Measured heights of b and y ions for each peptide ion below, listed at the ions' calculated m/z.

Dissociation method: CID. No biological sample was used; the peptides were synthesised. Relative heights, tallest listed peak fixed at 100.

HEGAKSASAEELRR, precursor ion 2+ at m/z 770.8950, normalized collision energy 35
267.109 10 b2
324.130 2 b3
384.685 2 b8(2+)
395.167 9 b4
444.304 9 y3
523.262 8 b5
573.347 11 y4
609.333 4 y11(2+)
610.294 2 b6
637.844 100 y12(2+)
681.331 4 b7
683.839 11 b13(2+)
702.389 15 y5
839.401 2 b9
860.458 3 y7
931.496 4 y8
968.443 14 b10
1018.528 10 y9
1097.486 14 b11
1146.623 3 y10
1210.570 3 b12
1274.681 5 y12
1366.671 32 b13

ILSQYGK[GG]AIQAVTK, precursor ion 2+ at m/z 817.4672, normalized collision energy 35
248.160 5 y2
314.207 2 b3
347.229 8 y3
418.266 14 y4
442.266 3 b4
486.795 2 y8(2+)
488.267 2 b8(2+)
515.306 4 y9(2+)
544.809 1 b9(2+)
546.325 26 y5
596.838 14 y10(2+)
605.329 9 b5
608.838 1 b10(2+)
644.356 4 b11(2+)
659.409 17 y6
660.867 7 y11(2+)
662.351 4 b6
693.891 3 b12(2+)
704.383 100 y12(2+)
730.446 41 y7
744.414 7 b13(2+)
760.925 41 y13(2+)
904.489 16 b7
972.584 12 y8
975.526 9 b8
1029.605 56 y9
1088.610 21 b9
1192.668 33 y10
1216.668 12 b10
1287.706 7 b11
1320.727 3 y11
1386.774 13 b12
1407.759 7 y12
1487.822 4 b13

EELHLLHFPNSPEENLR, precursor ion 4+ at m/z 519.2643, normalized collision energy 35
175.119 1 y1
266.148 2 y4(2+)
288.203 2 y2
379.196 45 y6(2+)
402.246 11 y3
422.712 3 y7(2+)
439.891 5 b11(3+)
472.242 2 b12(3+)
509.235 12 b4
510.269 100 b8(2+)
531.289 25 y4
558.795 7 b9(2+)
615.817 3 b10(2+)
659.333 41 b11(2+)
660.331 16 y5
757.384 4 y6
772.381 7 b13(2+)

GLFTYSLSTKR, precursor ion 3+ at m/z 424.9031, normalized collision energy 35
171.113 7 b2
318.181 2 b3
419.229 2 b4
478.264 9 y8(2+)
551.798 100 y9(2+)

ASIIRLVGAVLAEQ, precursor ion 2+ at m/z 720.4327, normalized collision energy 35
272.160 1 b3
276.119 9 y2
347.156 13 y3
385.245 2 b4
460.240 44 y4
490.816 3 b10(2+)
541.346 12 b5
547.358 5 b11(2+)
559.309 23 y5
582.877 10 b12(2+)
584.856 3 y11(2+)
630.346 11 y6
641.398 3 y12(2+)
647.398 14 b13(2+)
654.430 8 b6
684.914 2 y13(2+)
687.367 32 y7
753.498 45 b7
786.436 5 y8
810.520 13 b8
881.557 41 b9
899.520 4 y9
980.625 100 b10
1055.621 4 y10
1093.709 42 b11
1164.746 31 b12
1168.705 1 y11
1293.789 20 b13

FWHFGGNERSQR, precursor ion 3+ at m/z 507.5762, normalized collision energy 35
175.119 5 y1
273.659 2 y4(2+)
334.155 10 b2
423.712 2 y7(2+)
452.223 20 y8(2+)
471.214 12 b3
525.757 29 y9(2+)
594.287 100 y10(2+)
618.282 2 b4
673.805 2 b11(2+)
687.327 4 y11(2+)

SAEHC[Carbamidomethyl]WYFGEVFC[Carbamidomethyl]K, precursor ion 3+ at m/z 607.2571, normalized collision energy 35
277.144 2 y4(2+)
307.143 6 y2
370.176 7 y6(2+)
386.148 5 b6(2+)
443.710 57 y7(2+)
454.212 99 y3
467.679 41 b7(2+)
525.242 10 y8(2+)
541.213 77 b8(2+)
553.280 40 y4
569.724 26 b9(2+)
585.209 4 b5
634.245 33 b10(2+)
682.323 23 y5
683.780 40 b11(2+)
739.344 100 y6
757.314 8 b12(2+)
766.826 2 y11(2+)
771.288 13 b6
831.347 8 y12(2+)
837.329 25 b13(2+)
886.413 54 y7
934.351 40 b7
1049.476 4 y8
1081.420 11 b8
1138.441 2 b9
1267.484 3 b10

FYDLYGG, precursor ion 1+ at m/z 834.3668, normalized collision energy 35
296.124 2 y3
311.139 4 b2
409.208 2 y4
426.166 31 b3
524.235 3 y5
539.250 35 b4
687.298 2 y6
702.313 100 b5
759.335 27 b6

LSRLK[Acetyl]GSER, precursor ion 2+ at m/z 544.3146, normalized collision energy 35
175.119 32 y1
201.123 3 b2
304.162 4 y2
309.664 1 y5(2+)
349.221 2 b6(2+)
357.224 17 b3
391.194 5 y3
392.737 3 b7(2+)
444.257 15 y7(2+)
448.215 42 y4
457.259 100 b8(2+)
470.309 13 b4
487.773 15 y8(2+)
618.321 34 y5
640.414 27 b5
697.436 12 b6
731.405 48 y6
784.468 16 b7
887.506 1 y7
913.510 94 b8

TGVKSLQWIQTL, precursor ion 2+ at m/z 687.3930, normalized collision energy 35
233.150 10 y2
258.145 1 b3
361.208 21 y3
386.240 3 b4
450.751 4 b8(2+)
473.272 2 b5
474.292 8 y4
507.293 9 b9(2+)
558.824 3 y9(2+)
571.322 28 b10(2+)
586.356 20 b6
608.358 5 y10(2+)
621.846 50 b11(2+)
636.869 1 y11(2+)
660.372 26 y5
714.414 44 b7
788.430 11 y6
900.494 44 b8
901.514 20 y7
988.546 4 y8
1013.578 100 b9
1116.641 4 y9
1141.636 38 b10

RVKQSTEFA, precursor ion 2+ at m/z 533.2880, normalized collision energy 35
237.123 58 y2
256.177 30 b2
256.669 5 b4(2+)
300.185 13 b5(2+)
350.709 8 b6(2+)
366.166 8 y3
384.272 44 b3
405.703 2 y7(2+)
415.230 60 b7(2+)
455.237 5 y8(2+)
467.214 25 y4
488.764 99 b8(2+)
512.330 54 b4
554.246 2 y5
599.362 17 b5
682.304 21 y6
700.410 26 b6
810.399 5 y7
829.453 100 b7
909.468 2 y8

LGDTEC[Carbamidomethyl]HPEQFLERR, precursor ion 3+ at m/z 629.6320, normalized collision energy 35
286.140 5 b3
331.220 2 y2
387.187 3 b4
424.741 7 y6(2+)
489.262 1 y7(2+)
516.230 4 b5
520.211 1 b9(2+)
537.788 36 y8(2+)
573.347 36 y4
584.240 2 b10(2+)
606.318 29 y9(2+)
657.775 2 b11(2+)
676.261 13 b6
686.333 55 y10(2+)
750.854 40 y11(2+)
778.838 1 b13(2+)
801.378 57 y12(2+)
813.320 8 b7
848.474 1 y6
856.888 3 b14(2+)
858.892 54 y13(2+)
887.402 100 y14(2+)
1039.415 2 b9
1556.669 4 b13

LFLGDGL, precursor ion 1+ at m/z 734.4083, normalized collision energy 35
261.160 13 b2
304.150 2 y3
361.172 10 y4
374.244 11 b3
431.265 14 b4
474.256 100 y5
546.292 49 b5
603.314 27 b6
621.324 15 y6